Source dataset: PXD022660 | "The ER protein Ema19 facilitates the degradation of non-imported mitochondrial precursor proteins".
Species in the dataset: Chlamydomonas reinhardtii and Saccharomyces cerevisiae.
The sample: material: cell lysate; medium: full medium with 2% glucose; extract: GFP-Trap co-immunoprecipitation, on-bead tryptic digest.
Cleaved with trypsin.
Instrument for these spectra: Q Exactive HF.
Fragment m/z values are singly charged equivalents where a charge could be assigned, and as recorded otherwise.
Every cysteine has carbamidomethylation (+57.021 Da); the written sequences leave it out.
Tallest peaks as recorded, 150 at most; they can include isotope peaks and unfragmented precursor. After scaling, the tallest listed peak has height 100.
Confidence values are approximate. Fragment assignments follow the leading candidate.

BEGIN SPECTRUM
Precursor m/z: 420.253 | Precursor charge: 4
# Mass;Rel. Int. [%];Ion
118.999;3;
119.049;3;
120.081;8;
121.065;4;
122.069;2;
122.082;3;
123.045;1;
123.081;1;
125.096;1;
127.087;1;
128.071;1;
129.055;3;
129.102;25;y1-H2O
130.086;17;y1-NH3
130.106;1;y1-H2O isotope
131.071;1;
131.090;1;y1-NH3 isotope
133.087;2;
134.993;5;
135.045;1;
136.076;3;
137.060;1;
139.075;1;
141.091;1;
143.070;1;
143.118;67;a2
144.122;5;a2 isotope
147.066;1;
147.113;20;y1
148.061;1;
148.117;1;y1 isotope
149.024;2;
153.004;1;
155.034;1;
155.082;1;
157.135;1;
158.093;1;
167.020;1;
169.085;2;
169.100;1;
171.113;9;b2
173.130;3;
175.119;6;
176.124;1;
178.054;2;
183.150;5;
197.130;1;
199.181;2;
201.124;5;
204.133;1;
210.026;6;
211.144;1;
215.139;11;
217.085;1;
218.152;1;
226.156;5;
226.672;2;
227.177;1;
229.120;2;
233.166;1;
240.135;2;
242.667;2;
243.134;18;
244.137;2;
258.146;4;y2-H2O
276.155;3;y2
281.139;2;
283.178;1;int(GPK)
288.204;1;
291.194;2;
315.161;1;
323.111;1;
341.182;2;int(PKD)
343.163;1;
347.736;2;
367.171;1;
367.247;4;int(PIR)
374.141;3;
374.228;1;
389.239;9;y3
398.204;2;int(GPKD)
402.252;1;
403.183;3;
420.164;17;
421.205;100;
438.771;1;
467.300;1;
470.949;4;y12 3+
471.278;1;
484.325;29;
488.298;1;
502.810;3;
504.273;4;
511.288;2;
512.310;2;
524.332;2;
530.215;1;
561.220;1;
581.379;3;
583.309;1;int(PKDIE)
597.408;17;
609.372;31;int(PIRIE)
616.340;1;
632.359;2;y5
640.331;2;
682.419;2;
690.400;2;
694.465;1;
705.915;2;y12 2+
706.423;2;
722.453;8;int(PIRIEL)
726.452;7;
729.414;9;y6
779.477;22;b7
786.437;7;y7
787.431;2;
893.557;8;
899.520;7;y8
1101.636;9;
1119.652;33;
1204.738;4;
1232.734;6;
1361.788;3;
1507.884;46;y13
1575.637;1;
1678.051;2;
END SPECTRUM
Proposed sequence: GIPIRIELGPKDIEK
Est. probability: 99%
Modifications: none; Chemical formula: C76H132N20O22; Cleavages seen: 9 of 14; Protein match: Putative proline--tRNA ligase YHR020W (YHR020W, P38708); Residues whose order the peaks leave open: G1-I2, I4-E7, K11-D12